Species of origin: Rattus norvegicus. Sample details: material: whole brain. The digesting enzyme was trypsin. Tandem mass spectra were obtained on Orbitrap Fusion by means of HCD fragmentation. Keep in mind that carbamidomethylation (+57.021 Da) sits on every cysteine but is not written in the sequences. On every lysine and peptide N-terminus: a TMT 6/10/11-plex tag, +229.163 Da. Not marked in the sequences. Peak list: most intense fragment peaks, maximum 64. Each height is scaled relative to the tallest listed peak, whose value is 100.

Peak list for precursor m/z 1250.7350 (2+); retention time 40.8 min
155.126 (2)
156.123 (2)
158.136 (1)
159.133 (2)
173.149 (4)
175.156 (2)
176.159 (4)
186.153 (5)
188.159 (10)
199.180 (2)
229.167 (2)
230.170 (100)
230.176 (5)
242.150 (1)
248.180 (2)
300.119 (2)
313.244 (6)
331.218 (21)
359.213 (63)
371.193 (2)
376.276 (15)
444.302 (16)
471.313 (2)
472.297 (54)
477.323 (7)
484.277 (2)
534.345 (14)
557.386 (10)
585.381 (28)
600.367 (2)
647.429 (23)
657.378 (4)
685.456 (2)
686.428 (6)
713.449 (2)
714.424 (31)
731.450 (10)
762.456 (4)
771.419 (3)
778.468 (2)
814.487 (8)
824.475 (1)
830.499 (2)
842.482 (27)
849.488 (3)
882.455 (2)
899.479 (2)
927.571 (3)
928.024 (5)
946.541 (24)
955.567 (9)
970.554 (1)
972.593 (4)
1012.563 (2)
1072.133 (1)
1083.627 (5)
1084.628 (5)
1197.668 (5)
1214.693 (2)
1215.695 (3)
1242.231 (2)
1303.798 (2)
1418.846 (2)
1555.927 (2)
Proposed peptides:
#1 ELIEQLQNKPSDLGTK	confident
Modifications: only the fixed ones
Chemical formula: C102[13C]12H193N24[15N]3O34
Calculated mass: 2499.4517 Da
Error: +1.5 ppm
Matched intensity: 84%
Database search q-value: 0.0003
Measured neutral mass: 2499.455 Da
Order taken from the database: none
Assigned peaks:
230.170 → whole tag
242.150 → int. QL
300.119 → int. PSD
331.218 → a1
359.213 → b1
371.193 → int. IEQ
376.276 → y1
444.302 → a2
472.297 → b2
477.323 → y2
484.277 → int. LIEQ
534.345 → y3
557.386 → a3
585.381 → b3
600.367 → int. QNK
647.429 → y4
657.378 → int. KPSD
686.428 → a4
713.449 → int. LQNK
714.424 → b4
762.456 → y5
814.487 → a5
824.475 → b5-H2O
842.482 → b5
849.488 → y6
927.571 → a6
946.541 → y7
955.567 → b6
1083.627 → b7
1084.628 → b7+i
1197.668 → b8
1242.231 → precursor-NH3^2
1303.798 → y8